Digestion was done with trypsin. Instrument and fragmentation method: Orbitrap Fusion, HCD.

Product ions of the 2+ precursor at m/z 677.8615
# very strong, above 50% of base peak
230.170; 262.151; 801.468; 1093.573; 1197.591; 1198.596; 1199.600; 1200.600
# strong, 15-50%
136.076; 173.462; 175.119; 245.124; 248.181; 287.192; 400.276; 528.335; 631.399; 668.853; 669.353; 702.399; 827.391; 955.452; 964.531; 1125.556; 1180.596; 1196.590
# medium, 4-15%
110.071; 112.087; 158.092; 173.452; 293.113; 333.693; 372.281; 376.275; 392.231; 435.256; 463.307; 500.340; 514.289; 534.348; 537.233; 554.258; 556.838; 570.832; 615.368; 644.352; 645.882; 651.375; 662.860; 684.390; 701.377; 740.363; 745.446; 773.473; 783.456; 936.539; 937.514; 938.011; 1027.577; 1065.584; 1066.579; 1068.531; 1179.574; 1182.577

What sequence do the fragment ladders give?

With a charge of 2+, the precursor at m/z 677.8615 amounts to 1353.708 Da as a neutral molecule.

The y ladder begins at 19.018 (water plus a proton) and is read from the C-terminus:
y1 175.119: +156.101 = R
y2 262.151: +87.032 = S
y4 554.258: +292.107 = perhaps E + Y (order unknown)
y6 740.363: +186.105 = perhaps S + V (order unknown)
y7 827.391: +87.028 = S
y8 955.452: +128.061 = Q
y9 1068.531: +113.079 = L/I
How far from the last y ion to MH+? 286.18 = G with the terminal +229.16

The b ions, taken from the N-terminus, build up from a proton (1.007):
b1 287.192: +286.185 = G with the terminal +229.16
b2 400.276: +113.084 = L/I
b3 528.335: +128.059 = Q
b4 615.368: +87.033 = S
b5 702.399: +87.031 = S
b6 801.468: +99.069 = V
b7 964.531: +163.063 = Y
b8 1093.573: +129.042 = E
b9 1180.596: +87.023 = S
From the end of the b ladder to the whole peptide (MH+, less water): 156.11 = R

The peptide comes out as (tmt)-GLQSSVYESR, calculated mass 1353.709 Da. Telling L from I takes more than these masses.

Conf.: almost certain, 99%
Peaks accounted for:
imm R-NH3 112.087
imm Y 136.076
y_1-NH3 158.092
y_1 175.119
intact tag 230.170
y_2-NH3 245.124
y_2 262.151
b_1 287.192
internal YE 293.113
a_2 372.281
b_2 400.276
a_3 500.340
b_3 528.335
y_4-NH3 537.233
y_4 554.258
b_4 615.368
precursor-H2O²⁺ 668.853
precursor-NH3²⁺ 669.353
b_5-H2O 684.390
b_5 702.399
y_6 740.363
a_6 773.473
b_6-H2O 783.456
b_6 801.468
y_7 827.391
a_7 936.539
y_8 955.452
b_7 964.531
a_8 1065.584
a_8 13C 1066.579
y_9 1068.531
b_8 1093.573
b_9 1180.596